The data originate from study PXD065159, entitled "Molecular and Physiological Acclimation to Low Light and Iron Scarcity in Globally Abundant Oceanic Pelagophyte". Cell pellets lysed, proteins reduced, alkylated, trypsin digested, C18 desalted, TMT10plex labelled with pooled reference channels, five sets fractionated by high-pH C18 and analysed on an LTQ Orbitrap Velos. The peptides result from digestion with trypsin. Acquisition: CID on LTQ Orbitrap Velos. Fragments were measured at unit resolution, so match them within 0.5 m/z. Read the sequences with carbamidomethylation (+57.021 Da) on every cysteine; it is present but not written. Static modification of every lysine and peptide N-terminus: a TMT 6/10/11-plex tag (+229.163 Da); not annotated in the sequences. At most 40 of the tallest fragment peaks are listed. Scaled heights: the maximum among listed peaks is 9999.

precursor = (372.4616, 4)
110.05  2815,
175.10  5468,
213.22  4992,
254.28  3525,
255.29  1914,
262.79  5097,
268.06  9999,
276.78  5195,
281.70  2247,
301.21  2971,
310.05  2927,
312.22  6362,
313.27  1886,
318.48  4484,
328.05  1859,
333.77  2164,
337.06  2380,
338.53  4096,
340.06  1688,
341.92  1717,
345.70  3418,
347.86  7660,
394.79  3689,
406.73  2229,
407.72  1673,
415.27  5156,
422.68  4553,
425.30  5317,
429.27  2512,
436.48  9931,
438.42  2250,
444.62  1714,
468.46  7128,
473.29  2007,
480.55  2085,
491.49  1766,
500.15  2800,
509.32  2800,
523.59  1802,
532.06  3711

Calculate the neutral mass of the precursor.
1485.817 Da [(m/z − 1.00728) × 4].

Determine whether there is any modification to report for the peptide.
The answer is yes: oxidation on M4.

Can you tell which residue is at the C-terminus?
Arginine, R.

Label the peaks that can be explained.
175.10 is y1, 312.22 is y2, 425.30 is y3, 281.70 is y4++, 338.53 is y5++, 394.79 is y6++, 468.46 is y7++, 301.21 is b1, 415.27 is b2, 276.78 is b3++, 406.73 is b5++, 532.06 is b7++, 110.05 is immonium H

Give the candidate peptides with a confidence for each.
ANHM(ox)ILHLHR (very high)